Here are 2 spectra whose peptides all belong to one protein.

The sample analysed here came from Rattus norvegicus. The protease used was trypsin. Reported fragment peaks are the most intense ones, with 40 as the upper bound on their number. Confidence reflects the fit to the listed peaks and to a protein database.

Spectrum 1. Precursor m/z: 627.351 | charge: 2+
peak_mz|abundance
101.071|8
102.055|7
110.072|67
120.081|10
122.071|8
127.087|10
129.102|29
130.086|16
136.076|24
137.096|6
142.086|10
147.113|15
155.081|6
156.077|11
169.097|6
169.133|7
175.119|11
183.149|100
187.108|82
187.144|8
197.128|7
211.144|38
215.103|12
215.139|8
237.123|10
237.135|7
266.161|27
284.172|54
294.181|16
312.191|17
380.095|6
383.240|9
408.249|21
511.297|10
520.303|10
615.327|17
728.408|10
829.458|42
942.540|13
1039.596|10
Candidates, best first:
  DVPLTLTMVHK - secure
Ion assignments: 110.072 is Imm-H, 129.102 is y1-18, 130.086 is y1-17, 147.113 is y1, 169.133 is internal VP-28, 183.149 is internal PL-28, 187.108 is a2, 187.144 is internal LT-28, 197.128 is internal VP, 211.144 is internal PL, 215.103 is b2, 215.139 is internal LT, 237.135 is internal VH, 266.161 is y2-18, 284.172 is y2, 294.181 is internal PLT-18, 312.191 is internal PLT, 383.240 is y3, 511.297 is y9-18^2, 520.303 is y9^2, 615.327 is y5, 728.408 is y6, 829.458 is y7, 942.540 is y8, 1039.596 is y9

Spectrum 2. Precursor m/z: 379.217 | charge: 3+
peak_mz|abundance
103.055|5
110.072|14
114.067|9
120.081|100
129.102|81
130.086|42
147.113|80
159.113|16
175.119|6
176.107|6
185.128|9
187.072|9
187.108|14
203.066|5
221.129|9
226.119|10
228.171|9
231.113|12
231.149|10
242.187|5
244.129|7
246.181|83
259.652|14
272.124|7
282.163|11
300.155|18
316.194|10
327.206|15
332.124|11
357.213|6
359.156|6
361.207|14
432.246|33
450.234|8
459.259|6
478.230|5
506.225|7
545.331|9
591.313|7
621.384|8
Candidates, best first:
  LKDSFLADVK - secure
Ion assignments: 120.081 is Imm-F, 129.102 is y1-18, 130.086 is y1-17, 147.113 is y1, 185.128 is internal LA, 187.072 is internal AD, 203.066 is internal DS, 228.171 is y2-18, 242.187 is b2, 244.129 is internal KD, 246.181 is y2, 300.155 is internal LAD, 357.213 is b3, 361.207 is y3, 432.246 is y4, 478.230 is internal KDSF, 545.331 is y5, 591.313 is b5

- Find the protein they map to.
  Corticosteroid-binding globulin (Serpina6, P31211).

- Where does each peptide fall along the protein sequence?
  LKDSFLADVK (131-140), DVPLTLTMVHK (329-339).

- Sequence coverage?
  covered=21; length=396 residues; coverage=5%